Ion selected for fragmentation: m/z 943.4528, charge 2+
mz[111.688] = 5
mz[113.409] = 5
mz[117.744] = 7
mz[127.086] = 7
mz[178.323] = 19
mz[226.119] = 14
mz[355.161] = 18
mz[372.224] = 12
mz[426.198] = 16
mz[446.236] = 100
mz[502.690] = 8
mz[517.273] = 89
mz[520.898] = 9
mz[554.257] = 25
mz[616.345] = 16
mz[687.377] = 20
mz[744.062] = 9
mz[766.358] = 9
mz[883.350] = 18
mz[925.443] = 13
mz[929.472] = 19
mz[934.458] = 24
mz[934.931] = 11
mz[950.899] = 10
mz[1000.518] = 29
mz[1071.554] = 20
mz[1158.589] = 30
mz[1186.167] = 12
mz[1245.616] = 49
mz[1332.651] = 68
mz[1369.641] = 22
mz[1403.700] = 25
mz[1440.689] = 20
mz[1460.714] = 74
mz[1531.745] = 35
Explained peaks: 446.236 is y4, 517.273 is y5 +A, 616.345 is y6 +V, 687.377 is y7 +A, 929.472 is y9 +NQ, 1000.518 is y10 +A, 1071.554 is y11 +A, 1158.589 is y12 +S, 1245.616 is y13 +S, 1332.651 is y14 +S, 1403.700 is y15 +A, 1460.714 is y16 +G, 1531.745 is y17 +A, 226.119 is b3 +GPA, 355.161 is b4 +E, 426.198 is b5 +A, 554.257 is b7 +GA, 1369.641 is b16, 127.086 is a2, 934.458 is precursor-H2O++, 934.931 is precursor-NH3++
Interpretation: GPAEAGASSSAANQAVAPSSR, firm
Chemical formula: C75H124N26O31 | Calculated mass: 1884.8926 Da | Precursor mass error: -0.8 ppm | Matched intensity: 82% | Bond coverage: 14 of 20 | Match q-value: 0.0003 | Protein match: FGENESH: predicted gene_9.344 protein (FGENESH: predicted gene_9.344, A0A0K3CKB7) | Neutral mass: 1884.891 Da | Residues the ladder does not order: G1-A3, N13-Q14, P18-R21

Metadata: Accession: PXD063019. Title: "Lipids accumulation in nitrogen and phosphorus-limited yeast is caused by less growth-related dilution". The study covers Yarrowia lipolytica and Rhodotorula toruloides. Sample conditions: strain: IFO0880; material: cells; method: label-free data-dependent acquisition, Orbitrap Fusion Lumos. Cleaved with trypsin. The experiment used HCD for fragmentation.